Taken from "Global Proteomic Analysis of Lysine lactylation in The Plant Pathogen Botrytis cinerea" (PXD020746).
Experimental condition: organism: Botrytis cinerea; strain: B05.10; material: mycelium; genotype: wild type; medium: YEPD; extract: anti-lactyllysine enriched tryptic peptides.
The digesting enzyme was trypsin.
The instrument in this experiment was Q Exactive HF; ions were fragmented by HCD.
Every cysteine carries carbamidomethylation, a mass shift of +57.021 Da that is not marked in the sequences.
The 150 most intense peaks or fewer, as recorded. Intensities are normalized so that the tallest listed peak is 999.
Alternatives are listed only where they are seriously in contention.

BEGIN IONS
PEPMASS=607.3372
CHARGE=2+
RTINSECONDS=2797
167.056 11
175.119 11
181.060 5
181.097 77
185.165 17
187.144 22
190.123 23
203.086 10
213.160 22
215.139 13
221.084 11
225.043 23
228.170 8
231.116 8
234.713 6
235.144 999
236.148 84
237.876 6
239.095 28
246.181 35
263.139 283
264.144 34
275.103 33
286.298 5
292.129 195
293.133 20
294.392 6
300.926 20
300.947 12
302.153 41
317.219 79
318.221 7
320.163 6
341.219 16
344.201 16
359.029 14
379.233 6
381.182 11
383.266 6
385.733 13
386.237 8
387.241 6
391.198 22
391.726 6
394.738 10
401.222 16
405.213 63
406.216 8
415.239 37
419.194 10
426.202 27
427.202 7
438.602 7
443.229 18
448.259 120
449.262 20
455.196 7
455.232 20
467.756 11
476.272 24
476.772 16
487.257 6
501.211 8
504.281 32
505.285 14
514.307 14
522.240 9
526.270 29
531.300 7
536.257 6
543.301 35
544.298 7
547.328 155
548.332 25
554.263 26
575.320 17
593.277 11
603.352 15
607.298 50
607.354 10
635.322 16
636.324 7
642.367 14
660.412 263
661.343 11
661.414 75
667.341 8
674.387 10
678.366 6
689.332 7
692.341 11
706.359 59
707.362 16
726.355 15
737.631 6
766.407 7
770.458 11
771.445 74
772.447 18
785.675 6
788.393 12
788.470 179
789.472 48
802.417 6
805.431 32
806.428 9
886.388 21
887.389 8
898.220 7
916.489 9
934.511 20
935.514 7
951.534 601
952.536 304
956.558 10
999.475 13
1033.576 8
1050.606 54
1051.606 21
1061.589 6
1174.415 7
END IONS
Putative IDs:
#1 YVYQIVMAVK 99%
Modified residues: none; Precursor mass error: +1.8 ppm; Share of listed intensity explained: 81%; Bonds covered: 8 of 9; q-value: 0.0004; Neutral mass: 1212.660 Da
Annotated peaks:
ion	m/z
internal IV-CO	185.165
internal MA	203.086
internal IV	213.160
y2-H2O	228.170
internal VM	231.116
a2	235.144
a2 M+1	236.148
y2	246.181
b2	263.139
b2 M+1	264.144
internal YQ	292.129
internal YQ M+1	293.133
internal VMA	302.153
y3	317.219
y3 M+1	318.221
internal QIV	341.219
internal IVM	344.201
internal VYQ	391.198
y7 2+	394.738
internal VMAV	401.222
internal YQI	405.213
internal YQI M+1	406.216
internal IVMA	415.239
b3	426.202
b3 M+1	427.202
y4	448.259
y4 M+1	449.262
y8-NH3 2+	467.756
y8 2+	476.272
y8 2+ M+1	476.772
internal VYQI	504.281
internal VYQI M+1	505.285
a4	526.270
y5	547.328
y5 M+1	548.332
b4	554.263
y6	660.412
y6 M+1	661.414
b5	667.341
b6	766.407
y7-NH3	771.445
y7-NH3 M+1	772.447
y7	788.470
y7 M+1	789.472
y8-NH3	934.511
y8-NH3 M+1	935.514
y8	951.534
y8 M+1	952.536
y9-NH3	1033.576
y9	1050.606
y9 M+1	1051.606